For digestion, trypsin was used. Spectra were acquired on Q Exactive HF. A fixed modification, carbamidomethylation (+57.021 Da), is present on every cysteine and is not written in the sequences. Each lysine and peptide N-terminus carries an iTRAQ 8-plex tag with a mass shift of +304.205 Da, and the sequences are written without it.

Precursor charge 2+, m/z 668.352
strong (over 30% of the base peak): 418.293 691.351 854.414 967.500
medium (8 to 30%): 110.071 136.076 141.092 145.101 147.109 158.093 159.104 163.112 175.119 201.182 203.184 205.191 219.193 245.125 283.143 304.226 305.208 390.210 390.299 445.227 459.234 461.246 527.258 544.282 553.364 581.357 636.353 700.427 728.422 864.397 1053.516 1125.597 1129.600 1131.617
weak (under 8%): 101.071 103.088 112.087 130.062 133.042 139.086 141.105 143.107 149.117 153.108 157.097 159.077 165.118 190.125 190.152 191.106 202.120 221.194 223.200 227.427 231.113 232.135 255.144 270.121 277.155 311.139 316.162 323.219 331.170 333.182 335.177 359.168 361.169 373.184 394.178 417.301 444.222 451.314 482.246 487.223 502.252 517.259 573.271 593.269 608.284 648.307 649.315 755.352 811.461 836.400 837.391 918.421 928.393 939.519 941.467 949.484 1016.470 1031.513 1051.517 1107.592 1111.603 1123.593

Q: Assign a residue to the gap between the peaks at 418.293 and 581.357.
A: A residue mass of 163.063, that of tyrosine (Y), matches the observed gap of 163.064.

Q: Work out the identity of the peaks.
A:
112.087  immonium R-NH3
136.076  immonium Y
158.093  y(1)-NH3+
175.119  y(1)+
245.125  y(2)-NH3+
316.162  y(3)-NH3+
333.182  y(3)+
373.184  y(4)-NH3+
390.210  y(4)+
390.299  a(1)+
418.293  b(1)+
444.222  y(5)-NH3+
461.246  y(5)+
544.282  y(6)-CH4SO+
553.364  a(2)+
581.357  b(2)+
608.284  y(6)+
636.353  parent-CH4SO++
691.351  y(7)-CH4SO+
700.427  a(3)+
728.422  b(3)+
755.352  y(7)+
811.461  b(4)-CH4SO+
854.414  y(8)-CH4SO+
918.421  y(8)+
939.519  b(6)-CH4SO+

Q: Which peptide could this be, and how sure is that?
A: IYFM(ox)AGASR (firm)

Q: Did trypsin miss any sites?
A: None were missed.